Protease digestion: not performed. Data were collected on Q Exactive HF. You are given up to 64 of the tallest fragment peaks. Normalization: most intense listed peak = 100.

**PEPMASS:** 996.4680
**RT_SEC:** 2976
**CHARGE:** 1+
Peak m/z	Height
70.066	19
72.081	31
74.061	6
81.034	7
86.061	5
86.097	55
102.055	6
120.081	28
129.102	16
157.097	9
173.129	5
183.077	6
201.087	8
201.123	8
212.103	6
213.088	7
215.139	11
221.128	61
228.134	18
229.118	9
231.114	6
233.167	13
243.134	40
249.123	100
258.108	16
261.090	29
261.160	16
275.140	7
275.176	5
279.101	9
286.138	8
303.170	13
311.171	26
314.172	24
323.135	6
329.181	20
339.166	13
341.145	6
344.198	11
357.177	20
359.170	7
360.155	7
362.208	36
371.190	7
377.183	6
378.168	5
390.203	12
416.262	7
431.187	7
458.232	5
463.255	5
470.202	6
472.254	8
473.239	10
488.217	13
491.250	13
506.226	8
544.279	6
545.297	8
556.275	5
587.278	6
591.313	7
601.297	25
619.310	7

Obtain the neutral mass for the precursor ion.
995.461 Da, found by subtracting 1.00728 from the m/z and multiplying the difference by 1.

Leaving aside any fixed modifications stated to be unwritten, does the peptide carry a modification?
No, none.

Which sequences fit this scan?
TFLEAGVEM
Confidence in the match: confident, 99%

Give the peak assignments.
279.101 = y2, 378.168 = y3, 506.226 = y5, 249.123 = b2, 362.208 = b3, 491.250 = b4, 619.310 = b6, 261.090 = y2-18, 488.217 = y5-18, 473.239 = b4-18, 544.279 = b5-18, 601.297 = b6-18, 74.061 = a1, 221.128 = a2, 463.255 = a4, 591.313 = a6, 129.102 = internal GV-28, 157.097 = internal GV, 183.077 = internal EA-18, 201.087 = internal EA, 201.123 = internal VE-28, 215.139 = internal LE-28, 228.134 = internal AGV, 229.118 = internal VE, 233.167 = internal FL-28, 243.134 = internal LE, 258.108 = internal EAG, 261.160 = internal FL, 286.138 = internal GVE, 314.172 = internal LEA, 357.177 = internal EAGV, 371.190 = internal LEAG, 390.203 = internal FLE, 72.081 = imm(V), 86.097 = imm(L/I), 102.055 = imm(E), 120.081 = imm(F)

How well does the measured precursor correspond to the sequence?
The theoretical m/z is 996.4707, which gives an error of -2.7 ppm.